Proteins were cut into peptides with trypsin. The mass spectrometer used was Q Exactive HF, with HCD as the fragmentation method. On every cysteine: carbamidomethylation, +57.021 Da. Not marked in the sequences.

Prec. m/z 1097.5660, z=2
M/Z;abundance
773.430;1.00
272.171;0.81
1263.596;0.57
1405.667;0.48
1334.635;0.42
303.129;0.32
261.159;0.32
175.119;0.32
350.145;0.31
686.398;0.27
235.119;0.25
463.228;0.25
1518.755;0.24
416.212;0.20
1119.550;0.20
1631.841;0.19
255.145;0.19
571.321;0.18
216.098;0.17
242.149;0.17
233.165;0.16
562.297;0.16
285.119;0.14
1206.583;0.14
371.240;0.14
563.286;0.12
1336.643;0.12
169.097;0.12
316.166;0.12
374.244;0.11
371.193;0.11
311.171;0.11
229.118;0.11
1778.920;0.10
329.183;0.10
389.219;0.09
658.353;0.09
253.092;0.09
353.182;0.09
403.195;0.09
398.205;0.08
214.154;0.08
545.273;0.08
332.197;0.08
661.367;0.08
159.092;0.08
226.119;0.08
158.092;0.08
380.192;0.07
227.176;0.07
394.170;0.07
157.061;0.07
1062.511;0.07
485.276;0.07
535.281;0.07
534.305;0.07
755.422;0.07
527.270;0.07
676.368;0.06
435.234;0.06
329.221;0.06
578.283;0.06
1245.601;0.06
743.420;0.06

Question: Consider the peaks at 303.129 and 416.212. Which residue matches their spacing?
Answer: The spacing of 113.083 matches leucine or isoleucine (L/I), whose residue mass is 113.084.

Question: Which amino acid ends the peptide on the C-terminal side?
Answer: Arginine, i.e. R.

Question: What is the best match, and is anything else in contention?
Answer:
- SSQLFLLAAGSGSSDSPAFVPR [99%]

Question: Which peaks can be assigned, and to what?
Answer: 175.12 y1, 272.17 y2, 371.24 y3, 686.40 y6, 773.43 y7, 1062.51 y10, 1119.55 y11, 1206.58 y12, 1263.60 y13, 1334.64 y14, 1405.67 y15, 1518.76 y16, 1631.84 y17, 1778.92 y18, 303.13 b3, 416.21 b4, 563.29 b5, 676.37 b6, 158.09 y1-NH3, 255.15 y2-NH3, 755.42 y7-H2O, 157.06 b2-H2O, 285.12 b3-H2O, 398.21 b4-H2O, 545.27 b5-H2O, 658.35 b6-H2O, 169.10 int. PA, 214.15 int. QL-CO, 216.10 int. SQ, 227.18 int. LL, 233.17 int. LF-CO, 242.15 int. QL, 261.16 int. LF, 311.17 int. SQL-H2O, 316.17 int. PAF, 329.18 int. SQL, 374.24 int. LFL, 389.22 int. QLF, 403.20 int. SPAF

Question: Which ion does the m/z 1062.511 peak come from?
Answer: The annotation at m/z 1062.511 is y10, which stands for the last 10 residues (SSDSPAFVPR), charge 1+.

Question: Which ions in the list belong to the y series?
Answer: y1, y2, y3, y6, y7, y10, y11, y12, y13, y14, y15, y16, y17 and y18.